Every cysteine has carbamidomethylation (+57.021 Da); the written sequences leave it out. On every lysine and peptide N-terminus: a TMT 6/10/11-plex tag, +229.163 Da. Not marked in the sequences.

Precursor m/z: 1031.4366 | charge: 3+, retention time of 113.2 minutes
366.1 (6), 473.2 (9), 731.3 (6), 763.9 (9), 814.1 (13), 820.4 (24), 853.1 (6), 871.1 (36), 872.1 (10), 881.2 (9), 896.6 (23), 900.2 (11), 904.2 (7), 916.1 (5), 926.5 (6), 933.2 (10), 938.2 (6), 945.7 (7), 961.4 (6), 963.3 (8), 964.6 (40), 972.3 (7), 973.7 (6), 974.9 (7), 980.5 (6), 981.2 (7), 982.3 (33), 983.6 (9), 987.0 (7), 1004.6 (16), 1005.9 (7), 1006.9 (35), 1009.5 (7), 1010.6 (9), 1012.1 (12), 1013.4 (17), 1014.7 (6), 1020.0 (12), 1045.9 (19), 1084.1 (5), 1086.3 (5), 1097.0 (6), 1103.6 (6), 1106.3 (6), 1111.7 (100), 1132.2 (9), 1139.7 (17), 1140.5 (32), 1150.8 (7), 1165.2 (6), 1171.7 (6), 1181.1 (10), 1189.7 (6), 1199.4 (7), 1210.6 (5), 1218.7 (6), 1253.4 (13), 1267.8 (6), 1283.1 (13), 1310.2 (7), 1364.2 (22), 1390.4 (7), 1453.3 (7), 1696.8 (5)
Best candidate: ENQVVELHYNAICQYMGPGDS[Phospho]DED
Estimated probability: 0.90
Molecular formula: C124[13C]4H192N32[15N]O50PS2; Theoretical neutral mass: 3091.2779 Da; Bond coverage: 8 of 23; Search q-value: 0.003; Species: Mus musculus; Order not fixed by the main ion series: E1-N2, Q3-A11, P18-D24
Ion assignments: 814.1 (y7), 871.1 (y8), 1165.2 (y10), 1453.3 (y12), 473.2 (b2), 763.9 (b11++), 820.4 (b12++), 900.2 (b13++), 964.6 (b14++), 1045.9 (b15++), 1111.7 (b16++), 1140.5 (b17++), 853.1 (y8-H2O), 904.2 (y9-H3PO4), 1013.4 (a7), 872.1 (y8 M+1)

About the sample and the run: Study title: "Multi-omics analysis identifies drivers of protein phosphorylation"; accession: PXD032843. The sample was obtained from Mus musculus. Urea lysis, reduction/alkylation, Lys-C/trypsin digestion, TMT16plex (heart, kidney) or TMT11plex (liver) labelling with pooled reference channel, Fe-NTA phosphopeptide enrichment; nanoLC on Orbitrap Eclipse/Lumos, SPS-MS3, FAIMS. Experimental condition: strain: Collaborative Cross strains (mixed in multiplex); material: liver; treatment: fasted 6 hours; extract: Fe-NTA phosphopeptide enrichment; multiplexed samples: male and female mice of 58 Collaborative Cross strains plus pooled reference. Enzymatic digestion was performed using trypsin. These are CID spectra. Fragments were measured at unit resolution, so match them within 0.5 m/z.